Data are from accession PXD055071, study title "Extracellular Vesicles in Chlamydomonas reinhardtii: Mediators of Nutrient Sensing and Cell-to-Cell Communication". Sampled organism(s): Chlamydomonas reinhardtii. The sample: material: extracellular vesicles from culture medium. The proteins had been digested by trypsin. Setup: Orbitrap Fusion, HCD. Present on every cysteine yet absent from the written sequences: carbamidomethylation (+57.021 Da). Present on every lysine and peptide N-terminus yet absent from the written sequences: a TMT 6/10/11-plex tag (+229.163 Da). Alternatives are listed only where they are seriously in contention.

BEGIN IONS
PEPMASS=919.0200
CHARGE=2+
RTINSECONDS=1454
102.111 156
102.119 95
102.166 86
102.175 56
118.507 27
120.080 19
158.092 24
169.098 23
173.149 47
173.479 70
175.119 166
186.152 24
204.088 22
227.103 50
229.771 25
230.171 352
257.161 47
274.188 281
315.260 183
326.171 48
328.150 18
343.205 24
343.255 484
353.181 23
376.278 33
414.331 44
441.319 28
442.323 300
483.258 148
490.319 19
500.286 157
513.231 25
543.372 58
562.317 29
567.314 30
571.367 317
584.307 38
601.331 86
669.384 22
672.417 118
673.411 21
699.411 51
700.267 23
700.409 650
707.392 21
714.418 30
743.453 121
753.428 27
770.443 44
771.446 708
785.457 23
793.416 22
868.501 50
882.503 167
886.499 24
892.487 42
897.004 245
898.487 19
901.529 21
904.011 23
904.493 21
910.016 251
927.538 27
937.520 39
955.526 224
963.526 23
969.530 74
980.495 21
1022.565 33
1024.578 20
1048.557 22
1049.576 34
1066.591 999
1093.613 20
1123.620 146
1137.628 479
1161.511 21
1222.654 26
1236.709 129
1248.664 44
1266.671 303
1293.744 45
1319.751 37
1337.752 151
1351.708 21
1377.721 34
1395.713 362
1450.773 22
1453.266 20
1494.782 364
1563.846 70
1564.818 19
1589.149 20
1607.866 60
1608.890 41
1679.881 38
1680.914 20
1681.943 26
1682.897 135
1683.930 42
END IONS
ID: LVEEAPSPALTPEVR
Probability: 99%
Modified residues: only the fixed ones; Elemental formula: C79[13C]4H138N19[15N]O26; Backbone bonds with an ion: 13 of 14; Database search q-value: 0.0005; From protein: Biotin carboxylase (CHLRE_08g359350v5, A0A2K3DGE7); Location: 280-294; Protein's organism: Chlamydomonas reinhardtii; Order not fixed by the main ion series: P12-E13
Peak labels: {"y1-NH3": 158.092, "int AP": 169.098, "y1": 175.119, "int PE": 227.103, "whole tag": 230.171, "y2-NH3": 257.161, "y2": 274.188, "a1": 315.260, "int PEV": 326.171, "int TPE": 328.150, "b1": 343.255, "int APSP": 353.181, "a2": 414.331, "b2": 442.323, "y4-NH3": 483.258, "y4": 500.286, "a3": 543.372, "int PSPALT": 567.314, "b3": 571.367, "y5-NH3": 584.307, "y5": 601.331, "a4": 672.417, "b4": 700.409, "y6": 714.418, "a5": 743.453, "b5": 771.446, "y7": 785.457, "b6": 868.501, "y8": 882.503, "p-H2O(2+)": 910.016, "a7": 927.538, "b7-H2O": 937.520, "b7": 955.526, "y9": 969.530, "y10": 1066.591, "b9": 1123.620, "y11": 1137.628, "b10": 1236.709, "y12-H2O": 1248.664, "y12": 1266.671, "b11-H2O": 1319.751, "b11": 1337.752, "y13": 1395.713, "y14": 1494.782, "b13": 1563.846}